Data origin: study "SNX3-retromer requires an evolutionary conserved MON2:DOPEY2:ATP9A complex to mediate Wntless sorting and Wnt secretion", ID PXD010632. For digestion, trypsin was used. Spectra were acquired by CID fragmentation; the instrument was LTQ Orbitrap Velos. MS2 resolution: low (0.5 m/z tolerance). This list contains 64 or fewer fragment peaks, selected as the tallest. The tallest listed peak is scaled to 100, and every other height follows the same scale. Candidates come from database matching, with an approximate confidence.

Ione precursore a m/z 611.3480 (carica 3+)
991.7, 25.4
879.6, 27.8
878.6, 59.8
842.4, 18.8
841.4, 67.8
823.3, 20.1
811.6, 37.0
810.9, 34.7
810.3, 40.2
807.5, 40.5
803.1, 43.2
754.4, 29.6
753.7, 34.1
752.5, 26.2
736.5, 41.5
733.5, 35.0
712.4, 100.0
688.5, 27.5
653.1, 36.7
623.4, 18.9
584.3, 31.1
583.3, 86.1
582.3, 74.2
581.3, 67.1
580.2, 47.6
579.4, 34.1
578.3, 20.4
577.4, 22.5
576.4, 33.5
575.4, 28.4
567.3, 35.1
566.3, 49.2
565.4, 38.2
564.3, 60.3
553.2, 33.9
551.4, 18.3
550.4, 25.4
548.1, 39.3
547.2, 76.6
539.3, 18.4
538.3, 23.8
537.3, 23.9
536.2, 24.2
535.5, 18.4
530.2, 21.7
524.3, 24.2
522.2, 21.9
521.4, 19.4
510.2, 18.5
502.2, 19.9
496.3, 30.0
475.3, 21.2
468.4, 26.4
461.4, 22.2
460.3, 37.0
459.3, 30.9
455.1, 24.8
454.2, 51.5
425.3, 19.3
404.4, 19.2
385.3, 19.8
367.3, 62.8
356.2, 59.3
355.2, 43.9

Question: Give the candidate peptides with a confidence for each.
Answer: LVLPSLLAALEEESWR[Label:13C(6)] (firm)

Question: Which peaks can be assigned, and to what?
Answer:
y2	367.3
b8^2	404.4
y3	454.2
b10^2	496.3
b5	510.2
y4	583.3
y4 iso1	584.3
b6	623.4
y5	712.4
b14^2	733.5
b7	736.5
y13^2	754.4
b8	807.5
y14^2	810.3
y6	841.4
y6 iso1	842.4
b9	878.6
b9 iso1	879.6
b10	991.7

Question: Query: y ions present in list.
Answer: y2, y3, y4, y5, y6, y13 and y14.